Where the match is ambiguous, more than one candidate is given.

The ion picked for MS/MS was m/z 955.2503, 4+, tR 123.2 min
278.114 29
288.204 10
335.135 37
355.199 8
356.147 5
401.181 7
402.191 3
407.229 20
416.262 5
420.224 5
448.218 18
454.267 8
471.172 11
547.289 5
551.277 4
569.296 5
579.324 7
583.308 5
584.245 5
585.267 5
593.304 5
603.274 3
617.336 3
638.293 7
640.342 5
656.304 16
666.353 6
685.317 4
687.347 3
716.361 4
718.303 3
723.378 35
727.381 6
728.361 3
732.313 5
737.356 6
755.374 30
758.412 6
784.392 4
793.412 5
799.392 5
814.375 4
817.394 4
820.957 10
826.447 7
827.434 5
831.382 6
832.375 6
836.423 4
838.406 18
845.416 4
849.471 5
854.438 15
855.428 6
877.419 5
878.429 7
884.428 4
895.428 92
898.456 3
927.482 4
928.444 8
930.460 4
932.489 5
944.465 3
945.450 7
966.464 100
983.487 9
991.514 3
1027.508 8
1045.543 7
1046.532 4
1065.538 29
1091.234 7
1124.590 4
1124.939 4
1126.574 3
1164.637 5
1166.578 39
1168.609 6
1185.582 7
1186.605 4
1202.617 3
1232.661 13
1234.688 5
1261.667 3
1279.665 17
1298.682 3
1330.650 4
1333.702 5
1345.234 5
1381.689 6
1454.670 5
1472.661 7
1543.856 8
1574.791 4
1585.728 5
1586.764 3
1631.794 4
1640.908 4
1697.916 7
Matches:
  NYGLVPEEDITFIKEQIMGPPITPVKDSLWPYK (0.90)
Mods: none; Formula: C179H273N39O51S; Calculated mass: 3816.9688 Da; Precursor error: +0.9 ppm; Matched intensity: 25%; Bond coverage: 13 of 32; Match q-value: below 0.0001; Taxon: Mus musculus; Stretches of unproven order: N1-Y2, P6-M18, P24-D27, S28-L29, P31-K33
Fragment annotation: 407.23 y3, 593.30 y4, 793.41 y6, 1232.66 y10, 1333.70 y11, 1543.86 y13, 1640.91 y14, 820.96 y14^2+, 1697.92 y15, 849.47 y15^2+, 1091.23 y28^3+, 278.11 b2, 335.14 b3, 448.22 b4, 547.29 b5, 1186.61 b21^2+, 755.37 b7-18, 884.43 b8-18, 930.46 b16-17^2+, 420.22 a4, 356.15 PEE internal, 471.17 PEED internal

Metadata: Organism of origin: Mus musculus. Peptides were produced with trypsin as the protease. Instrument: Orbitrap Exploris 480; fragmentation: HCD.